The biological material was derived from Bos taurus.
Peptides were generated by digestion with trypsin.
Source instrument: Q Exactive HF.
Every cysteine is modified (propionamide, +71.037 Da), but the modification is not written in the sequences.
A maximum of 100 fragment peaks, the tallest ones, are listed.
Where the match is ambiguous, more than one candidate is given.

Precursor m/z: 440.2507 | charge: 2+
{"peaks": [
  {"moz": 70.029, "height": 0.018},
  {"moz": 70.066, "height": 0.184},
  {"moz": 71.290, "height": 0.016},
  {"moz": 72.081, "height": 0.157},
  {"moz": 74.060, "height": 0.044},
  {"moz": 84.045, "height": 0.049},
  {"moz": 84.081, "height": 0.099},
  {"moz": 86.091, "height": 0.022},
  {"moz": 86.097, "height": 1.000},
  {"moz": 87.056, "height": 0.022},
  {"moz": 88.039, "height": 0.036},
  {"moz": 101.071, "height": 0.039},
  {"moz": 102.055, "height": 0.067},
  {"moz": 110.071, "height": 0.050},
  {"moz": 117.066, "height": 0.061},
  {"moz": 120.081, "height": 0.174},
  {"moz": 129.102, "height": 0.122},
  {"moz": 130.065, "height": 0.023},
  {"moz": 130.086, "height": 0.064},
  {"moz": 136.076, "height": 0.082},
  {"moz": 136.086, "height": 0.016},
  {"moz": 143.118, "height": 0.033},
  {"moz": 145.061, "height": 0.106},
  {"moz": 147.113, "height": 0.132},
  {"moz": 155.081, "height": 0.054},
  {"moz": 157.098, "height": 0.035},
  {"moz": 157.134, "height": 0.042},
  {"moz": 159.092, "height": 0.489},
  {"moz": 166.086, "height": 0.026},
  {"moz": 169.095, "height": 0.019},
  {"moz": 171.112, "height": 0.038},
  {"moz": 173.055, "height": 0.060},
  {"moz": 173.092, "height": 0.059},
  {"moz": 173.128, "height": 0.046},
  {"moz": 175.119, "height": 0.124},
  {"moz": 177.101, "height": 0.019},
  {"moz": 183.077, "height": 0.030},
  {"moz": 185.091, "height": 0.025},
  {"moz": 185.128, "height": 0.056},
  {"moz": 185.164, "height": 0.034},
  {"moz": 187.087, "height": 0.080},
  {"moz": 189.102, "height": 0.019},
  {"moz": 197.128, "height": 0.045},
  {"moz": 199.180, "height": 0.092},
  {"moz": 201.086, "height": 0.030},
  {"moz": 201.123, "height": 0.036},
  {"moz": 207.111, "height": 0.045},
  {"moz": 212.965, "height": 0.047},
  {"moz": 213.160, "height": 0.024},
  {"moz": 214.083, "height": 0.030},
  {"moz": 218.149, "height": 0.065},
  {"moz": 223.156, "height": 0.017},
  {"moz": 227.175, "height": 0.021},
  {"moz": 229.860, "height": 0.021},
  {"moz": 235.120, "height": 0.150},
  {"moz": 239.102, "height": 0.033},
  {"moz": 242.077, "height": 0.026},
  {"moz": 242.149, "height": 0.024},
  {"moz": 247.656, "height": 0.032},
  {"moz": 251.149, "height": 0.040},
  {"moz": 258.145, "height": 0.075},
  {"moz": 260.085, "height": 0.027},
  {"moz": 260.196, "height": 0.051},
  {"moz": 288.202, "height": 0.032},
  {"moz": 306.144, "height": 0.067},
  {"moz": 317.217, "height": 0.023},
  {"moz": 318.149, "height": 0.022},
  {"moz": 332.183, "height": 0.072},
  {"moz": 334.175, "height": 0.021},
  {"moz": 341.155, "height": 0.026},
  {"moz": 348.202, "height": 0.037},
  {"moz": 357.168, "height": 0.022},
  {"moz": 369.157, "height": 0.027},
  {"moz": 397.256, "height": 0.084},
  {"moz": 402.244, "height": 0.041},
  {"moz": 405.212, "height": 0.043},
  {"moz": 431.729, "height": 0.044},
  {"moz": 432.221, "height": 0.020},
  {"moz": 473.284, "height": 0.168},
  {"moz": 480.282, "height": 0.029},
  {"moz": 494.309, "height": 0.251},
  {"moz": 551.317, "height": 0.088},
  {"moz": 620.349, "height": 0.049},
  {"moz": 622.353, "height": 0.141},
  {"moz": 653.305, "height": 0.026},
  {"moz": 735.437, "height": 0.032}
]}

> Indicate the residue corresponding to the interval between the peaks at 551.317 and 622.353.
The distance between the peaks is 71.036, which fits the residue mass of alanine (A), 71.037.

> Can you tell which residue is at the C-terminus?
Lysine, K.

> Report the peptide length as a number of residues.
Number of residues: 9.

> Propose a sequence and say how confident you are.
SGLAAYVAK
P(correct): 99%

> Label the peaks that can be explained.
- 72.081: V immonium
- 84.081: K-NH3 immonium
- 86.097: L/I immonium
- 117.066: a2
- 129.102: y1-H2O
- 130.086: y1-NH3
- 136.076: Y immonium
- 145.061: b2
- 147.113: y1
- 201.123: y2-NH3
- 218.149: y2
- 242.149: internal GLA
- 258.145: b3
- 306.144: internal AAY
- 317.217: y3
- 334.175: internal AYV
- 405.212: internal AAYV
- 480.282: y4
- 551.317: y5
- 622.353: y6
- 735.437: y7